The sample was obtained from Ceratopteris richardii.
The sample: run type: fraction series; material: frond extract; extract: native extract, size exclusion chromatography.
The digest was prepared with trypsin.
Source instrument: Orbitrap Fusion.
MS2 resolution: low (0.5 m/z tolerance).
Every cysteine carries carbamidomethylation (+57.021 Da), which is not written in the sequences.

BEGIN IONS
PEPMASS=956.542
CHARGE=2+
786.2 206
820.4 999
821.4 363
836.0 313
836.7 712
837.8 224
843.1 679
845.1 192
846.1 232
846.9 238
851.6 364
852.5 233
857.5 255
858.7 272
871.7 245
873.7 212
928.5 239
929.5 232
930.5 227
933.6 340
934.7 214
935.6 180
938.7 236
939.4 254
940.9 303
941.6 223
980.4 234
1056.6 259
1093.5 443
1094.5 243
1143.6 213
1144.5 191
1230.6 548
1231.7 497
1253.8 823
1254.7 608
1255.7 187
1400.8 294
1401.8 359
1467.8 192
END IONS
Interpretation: EGLLVGISSGAAAVAAVEVAK - 90%
PTMs: none | Elemental formula: C84H146N22O28 | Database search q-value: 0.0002 | Organism: Ceratopteris richardii | Neutral mass: 1911.069 Da
Fragment annotation: y9 at 857.5, y10 +A at 928.5, y12 +GA at 1056.6, y13 +S at 1143.6, y14 +S at 1230.6, y16 +GI at 1400.8, y13 M+1 at 1144.5, y14 M+1 at 1231.7